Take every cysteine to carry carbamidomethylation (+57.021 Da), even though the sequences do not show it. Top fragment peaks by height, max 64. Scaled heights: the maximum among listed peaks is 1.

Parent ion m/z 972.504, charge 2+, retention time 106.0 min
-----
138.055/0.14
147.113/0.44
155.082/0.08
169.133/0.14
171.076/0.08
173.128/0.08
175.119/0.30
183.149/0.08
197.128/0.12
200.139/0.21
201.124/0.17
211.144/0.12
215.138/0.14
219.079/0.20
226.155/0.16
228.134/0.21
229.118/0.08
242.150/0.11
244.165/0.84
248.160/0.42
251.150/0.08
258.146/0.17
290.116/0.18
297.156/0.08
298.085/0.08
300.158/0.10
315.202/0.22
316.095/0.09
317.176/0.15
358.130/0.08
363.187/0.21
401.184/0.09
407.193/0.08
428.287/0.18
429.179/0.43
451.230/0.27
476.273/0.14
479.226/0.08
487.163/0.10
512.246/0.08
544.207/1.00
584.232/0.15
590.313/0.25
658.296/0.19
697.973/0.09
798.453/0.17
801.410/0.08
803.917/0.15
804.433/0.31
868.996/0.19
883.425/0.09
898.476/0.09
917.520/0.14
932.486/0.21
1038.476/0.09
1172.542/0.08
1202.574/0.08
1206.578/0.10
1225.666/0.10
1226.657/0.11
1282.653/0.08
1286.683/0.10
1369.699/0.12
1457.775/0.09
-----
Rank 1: QDDKNNALQLTLNLDTK - 0.99
Modifications: none
Chemical formula: C81H138N24O31
Explained intensity: 19%
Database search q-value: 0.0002
Stretches of unproven order: Q1-K4, N5-Q9, T11-L12
Fragment assignments: 147.113 is y1, 248.160 is y2, 363.187 is y3, 476.273 is y4, 584.232 is b5-NH3, 590.313 is y5, 804.433 is y7, 917.520 is y8, 1457.775 is y13

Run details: This one is from Schistosoma mansoni. Peptides were generated by digestion with trypsin.